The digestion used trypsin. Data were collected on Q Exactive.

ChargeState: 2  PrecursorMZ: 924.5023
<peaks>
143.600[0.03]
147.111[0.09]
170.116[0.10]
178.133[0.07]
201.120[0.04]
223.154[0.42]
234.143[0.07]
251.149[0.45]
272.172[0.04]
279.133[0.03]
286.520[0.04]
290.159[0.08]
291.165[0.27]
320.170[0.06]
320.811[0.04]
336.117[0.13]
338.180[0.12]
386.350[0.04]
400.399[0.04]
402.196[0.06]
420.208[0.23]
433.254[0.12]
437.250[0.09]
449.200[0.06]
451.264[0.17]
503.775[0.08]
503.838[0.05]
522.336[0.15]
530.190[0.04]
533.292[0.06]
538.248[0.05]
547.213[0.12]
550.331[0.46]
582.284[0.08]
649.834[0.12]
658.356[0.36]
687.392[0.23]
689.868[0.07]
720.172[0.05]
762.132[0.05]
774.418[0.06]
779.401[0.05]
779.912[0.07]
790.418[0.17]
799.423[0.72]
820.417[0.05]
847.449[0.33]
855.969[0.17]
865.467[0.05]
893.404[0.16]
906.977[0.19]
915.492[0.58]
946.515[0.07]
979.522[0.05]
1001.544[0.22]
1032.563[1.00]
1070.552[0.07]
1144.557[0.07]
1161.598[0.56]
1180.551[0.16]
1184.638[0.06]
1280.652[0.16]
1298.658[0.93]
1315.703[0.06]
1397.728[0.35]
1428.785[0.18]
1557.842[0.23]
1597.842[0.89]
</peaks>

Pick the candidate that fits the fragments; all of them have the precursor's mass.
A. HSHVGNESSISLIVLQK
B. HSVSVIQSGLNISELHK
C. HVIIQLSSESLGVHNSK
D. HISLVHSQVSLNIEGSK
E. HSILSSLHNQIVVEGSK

D.

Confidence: 0.99
Annotation: 147.111 (y1), 234.143 (y2), 291.165 (y3), 420.208 (y4), 533.292 (y5), 847.449 (y8), 946.515 (y9), 1161.598 (y11), 1298.658 (y12), 649.834 (y12^2), 1397.728 (y13), 1597.842 (y15), 799.423 (y15^2), 855.969 (y16^2), 251.149 (b2), 338.180 (b3), 451.264 (b4), 550.331 (b5), 687.392 (b6), 774.418 (b7), 1001.544 (b9), 1315.703 (b12), 658.356 (b12^2), 1428.785 (b13), 1557.842 (b14), 402.196 (y4-H2O), 1280.652 (y12-H2O), 790.418 (y15-H2O^2), 320.170 (b3-H2O), 433.254 (b4-H2O), 1184.638 (b11-NH3), 223.154 (a2), 522.336 (a5), 915.492 (precursor-H2O^2), 437.250 (int SLVH)